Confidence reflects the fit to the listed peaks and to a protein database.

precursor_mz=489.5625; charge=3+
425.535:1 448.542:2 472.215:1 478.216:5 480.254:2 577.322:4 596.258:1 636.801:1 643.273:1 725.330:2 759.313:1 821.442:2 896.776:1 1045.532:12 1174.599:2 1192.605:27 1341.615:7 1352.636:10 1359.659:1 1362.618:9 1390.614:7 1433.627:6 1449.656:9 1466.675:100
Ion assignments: 577.322 -> y4; 596.258 -> b9^2; 759.313 -> b6; 821.442 -> y6; 1045.532 -> y8; 1174.599 -> y9-18; 1192.605 -> y9; 1352.636 -> y10; 1466.675 -> precursor
Possible identities: {"NC[Carbamidomethyl]FSHLMK[hydroxyisobutyryl]SEK": "80%", "NC[Carbamidomethyl]FSHLMKSEK[hydroxyisobutyryl]": "5%"}
The doubt is over which residue is modified.
From protein: Mannose-6-phosphate isomerase (Mpi, Q924M7)

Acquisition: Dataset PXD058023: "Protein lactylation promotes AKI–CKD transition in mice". Derived from Mus musculus. Recorded for this sample: material: kidney. Digested with trypsin. Which instrument? timsTOF Pro. Processing: isotope clusters collapsed and converted to charge 1; other peaks left as measured.